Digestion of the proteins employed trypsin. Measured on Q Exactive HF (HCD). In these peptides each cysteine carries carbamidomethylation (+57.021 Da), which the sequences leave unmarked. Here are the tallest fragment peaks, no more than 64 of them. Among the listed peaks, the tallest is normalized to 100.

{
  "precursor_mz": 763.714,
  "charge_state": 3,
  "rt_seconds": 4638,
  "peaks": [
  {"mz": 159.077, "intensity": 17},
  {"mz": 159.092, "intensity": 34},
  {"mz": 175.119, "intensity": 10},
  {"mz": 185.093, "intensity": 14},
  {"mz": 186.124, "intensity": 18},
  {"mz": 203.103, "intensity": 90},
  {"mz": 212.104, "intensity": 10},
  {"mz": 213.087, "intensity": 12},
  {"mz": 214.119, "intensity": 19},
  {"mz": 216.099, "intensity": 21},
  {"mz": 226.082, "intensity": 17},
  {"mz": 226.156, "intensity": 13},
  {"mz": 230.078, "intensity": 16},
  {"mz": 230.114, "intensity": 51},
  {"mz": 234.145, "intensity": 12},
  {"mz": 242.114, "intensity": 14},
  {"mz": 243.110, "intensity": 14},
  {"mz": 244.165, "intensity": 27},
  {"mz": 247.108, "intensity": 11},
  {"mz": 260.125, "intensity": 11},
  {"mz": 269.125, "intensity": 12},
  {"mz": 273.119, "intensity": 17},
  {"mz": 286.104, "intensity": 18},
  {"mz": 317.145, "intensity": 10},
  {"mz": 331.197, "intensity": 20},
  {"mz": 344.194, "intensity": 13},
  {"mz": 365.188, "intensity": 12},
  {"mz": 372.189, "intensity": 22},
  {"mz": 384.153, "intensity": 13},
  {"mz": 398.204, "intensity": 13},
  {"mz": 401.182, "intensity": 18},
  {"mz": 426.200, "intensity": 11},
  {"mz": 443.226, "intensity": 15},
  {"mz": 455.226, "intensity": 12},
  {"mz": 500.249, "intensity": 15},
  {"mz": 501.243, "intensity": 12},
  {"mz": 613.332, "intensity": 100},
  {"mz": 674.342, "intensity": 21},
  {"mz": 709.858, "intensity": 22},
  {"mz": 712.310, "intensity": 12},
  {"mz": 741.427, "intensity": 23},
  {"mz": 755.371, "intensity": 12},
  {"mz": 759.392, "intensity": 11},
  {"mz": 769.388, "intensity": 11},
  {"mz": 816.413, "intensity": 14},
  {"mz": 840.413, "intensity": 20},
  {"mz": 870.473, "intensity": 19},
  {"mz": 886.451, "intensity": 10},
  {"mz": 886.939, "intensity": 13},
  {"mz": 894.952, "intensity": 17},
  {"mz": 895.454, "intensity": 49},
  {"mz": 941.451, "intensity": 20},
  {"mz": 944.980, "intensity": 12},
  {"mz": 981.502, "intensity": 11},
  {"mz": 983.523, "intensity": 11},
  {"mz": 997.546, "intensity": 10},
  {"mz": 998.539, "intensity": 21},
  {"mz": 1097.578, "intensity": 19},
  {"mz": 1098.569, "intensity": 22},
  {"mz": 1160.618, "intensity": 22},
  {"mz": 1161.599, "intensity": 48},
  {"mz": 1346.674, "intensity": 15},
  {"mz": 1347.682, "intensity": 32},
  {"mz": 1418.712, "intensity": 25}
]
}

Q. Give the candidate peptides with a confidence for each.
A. ASQNVGTNVAWYQQ[Deamidated]KPGQSPK (prob. 98%)

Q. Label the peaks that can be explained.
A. 244.165: y2+, 331.197: y3+, 613.332: y6+, 741.427: y7+, 870.473: y8+, 998.539: y9+, 1161.599: y10+, 1347.682: y11+, 674.342: y11++, 1418.712: y12+, 709.858: y12++, 759.392: y13++, 816.413: y14++, 895.454: y16++, 944.980: y17++, 159.077: b2+, 401.182: b4+, 500.249: b5+, 226.156: y2-H2O+, 981.502: y9-NH3+, 886.451: y16-H2O++, 886.939: y16-NH3++, 269.125: b3-H2O+, 384.153: b4-NH3+, 185.093: int. SP, 186.124: int. NV-CO, 214.119: int. NV, 216.099: int. SQ, 243.110: int. QN, 273.119: int. GTN, 372.189: int. NVGT, 159.092: imm. W

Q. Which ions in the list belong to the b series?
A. b2, b4 and b5.

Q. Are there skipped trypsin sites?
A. Zero missed sites.